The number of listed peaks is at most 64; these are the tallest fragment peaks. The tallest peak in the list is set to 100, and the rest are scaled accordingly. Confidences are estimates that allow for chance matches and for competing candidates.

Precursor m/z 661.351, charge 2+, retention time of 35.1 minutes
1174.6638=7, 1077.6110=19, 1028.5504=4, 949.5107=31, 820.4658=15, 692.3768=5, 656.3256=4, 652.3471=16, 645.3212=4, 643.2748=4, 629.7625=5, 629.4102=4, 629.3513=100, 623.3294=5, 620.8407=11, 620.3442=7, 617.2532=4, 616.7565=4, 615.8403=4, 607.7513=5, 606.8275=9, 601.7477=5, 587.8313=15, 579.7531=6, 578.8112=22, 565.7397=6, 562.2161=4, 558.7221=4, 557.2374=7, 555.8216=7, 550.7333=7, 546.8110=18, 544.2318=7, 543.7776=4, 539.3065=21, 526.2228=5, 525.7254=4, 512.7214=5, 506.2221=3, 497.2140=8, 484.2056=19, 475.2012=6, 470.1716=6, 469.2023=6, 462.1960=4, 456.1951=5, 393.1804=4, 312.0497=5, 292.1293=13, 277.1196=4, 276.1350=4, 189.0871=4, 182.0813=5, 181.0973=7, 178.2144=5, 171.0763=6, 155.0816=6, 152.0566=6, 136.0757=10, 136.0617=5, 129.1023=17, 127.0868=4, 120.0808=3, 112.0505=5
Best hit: M[+15.9949]PKEKRELQF - 99%
Modified residues: oxidation on M1
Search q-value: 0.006
Protein: Solute carrier organic anion transporter family member 2B1 (SLCO2B1, O94956)
Location: 301-310
Residues whose order the peaks leave open: R6-L8
Ion assignments: 629.35 [prec-CH4SO(2+)], 949.51 [y7], 578.81 [b9(2+)], 539.31 [y8(2+)], 1077.61 [y8], 652.35 [prec-H2O(2+)], 587.83 [y9(2+)], 820.47 [y6], 181.10 [b2-CH4SO], 1174.66 [y9], 692.38 [y5], 277.12 [y2-NH3], 1028.55 [b8], 276.14 [y2-H2O], 120.08 [imm F]

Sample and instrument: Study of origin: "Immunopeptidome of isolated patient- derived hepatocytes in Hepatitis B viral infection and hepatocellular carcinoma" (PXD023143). Species: Homo sapiens. The sample: extract: HLA-I bound peptides (immunoprecipitation). These are peptides measured without any protease digest. The spectra come from Orbitrap Fusion Lumos, and fragmentation was by HCD.